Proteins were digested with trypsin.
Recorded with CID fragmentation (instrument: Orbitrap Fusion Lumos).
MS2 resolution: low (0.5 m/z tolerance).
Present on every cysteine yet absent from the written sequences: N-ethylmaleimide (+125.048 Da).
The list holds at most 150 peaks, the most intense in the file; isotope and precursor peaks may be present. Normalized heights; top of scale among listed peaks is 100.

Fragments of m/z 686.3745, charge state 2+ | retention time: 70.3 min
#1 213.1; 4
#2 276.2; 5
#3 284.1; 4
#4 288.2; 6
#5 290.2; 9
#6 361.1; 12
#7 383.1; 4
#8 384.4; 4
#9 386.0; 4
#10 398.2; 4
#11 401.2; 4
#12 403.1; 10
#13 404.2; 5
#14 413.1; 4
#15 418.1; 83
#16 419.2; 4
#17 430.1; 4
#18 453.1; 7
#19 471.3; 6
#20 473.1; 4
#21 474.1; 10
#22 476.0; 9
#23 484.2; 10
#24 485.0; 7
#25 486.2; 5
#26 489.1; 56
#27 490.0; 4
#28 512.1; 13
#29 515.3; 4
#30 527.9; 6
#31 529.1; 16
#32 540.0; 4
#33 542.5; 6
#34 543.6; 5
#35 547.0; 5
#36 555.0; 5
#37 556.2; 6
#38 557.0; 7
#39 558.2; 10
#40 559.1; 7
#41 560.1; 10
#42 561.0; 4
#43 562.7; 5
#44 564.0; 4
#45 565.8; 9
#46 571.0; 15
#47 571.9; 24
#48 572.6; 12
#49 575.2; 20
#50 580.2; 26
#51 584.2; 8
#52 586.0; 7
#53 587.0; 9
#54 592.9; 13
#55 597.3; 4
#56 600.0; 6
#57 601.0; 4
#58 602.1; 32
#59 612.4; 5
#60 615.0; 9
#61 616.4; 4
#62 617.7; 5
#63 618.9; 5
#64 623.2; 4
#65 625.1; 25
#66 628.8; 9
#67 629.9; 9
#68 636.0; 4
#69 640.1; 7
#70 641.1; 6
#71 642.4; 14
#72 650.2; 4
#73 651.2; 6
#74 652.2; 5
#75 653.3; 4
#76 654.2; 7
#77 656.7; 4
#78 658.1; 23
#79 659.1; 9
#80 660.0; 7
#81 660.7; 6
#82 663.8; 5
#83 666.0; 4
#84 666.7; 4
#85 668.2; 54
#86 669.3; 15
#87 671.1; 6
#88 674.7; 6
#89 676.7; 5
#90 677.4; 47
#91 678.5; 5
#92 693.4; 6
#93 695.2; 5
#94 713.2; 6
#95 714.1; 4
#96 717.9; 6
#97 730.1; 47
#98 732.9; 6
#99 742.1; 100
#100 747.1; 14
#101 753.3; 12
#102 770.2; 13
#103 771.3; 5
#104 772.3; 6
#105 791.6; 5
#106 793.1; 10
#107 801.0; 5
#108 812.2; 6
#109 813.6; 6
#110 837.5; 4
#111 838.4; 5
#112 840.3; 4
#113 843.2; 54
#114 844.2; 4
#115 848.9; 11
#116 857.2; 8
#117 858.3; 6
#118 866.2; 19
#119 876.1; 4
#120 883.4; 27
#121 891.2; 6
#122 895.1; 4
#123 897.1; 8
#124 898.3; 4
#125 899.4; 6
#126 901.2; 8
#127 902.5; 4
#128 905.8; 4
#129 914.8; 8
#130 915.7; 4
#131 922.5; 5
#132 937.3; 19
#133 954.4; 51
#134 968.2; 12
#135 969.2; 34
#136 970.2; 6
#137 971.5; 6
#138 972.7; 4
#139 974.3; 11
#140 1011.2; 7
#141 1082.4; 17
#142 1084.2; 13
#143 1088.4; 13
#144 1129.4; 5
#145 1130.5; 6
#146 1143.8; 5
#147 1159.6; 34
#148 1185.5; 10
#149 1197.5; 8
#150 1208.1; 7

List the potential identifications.
LVANMLQIAGADR (99%)

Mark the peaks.
b2 (213.1), b3 (284.1), y2 (290.2), y3 (361.1), y4 (418.1), y4 isotope (419.2), y5 (489.1), y5 isotope (490.0), b5-NH3 (512.1), b5 (529.1), y11++ (580.2), y6-H2O (584.2), y6 (602.1), y12++ (629.9), b6 (642.4), p-H2O++ (677.4), y7 (730.1), b7-NH3 (753.3), b7 (770.2), b7 isotope (771.3), y8 (843.2), y8 isotope (844.2), b8-NH3 (866.2), b8 (883.4), b9 (954.4), y9 (974.3), b11 (1082.4), y10 (1088.4), y11 (1159.6), b12 (1197.5)

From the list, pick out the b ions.
b2, b3, b5, b6, b7, b8, b9, b11 and b12.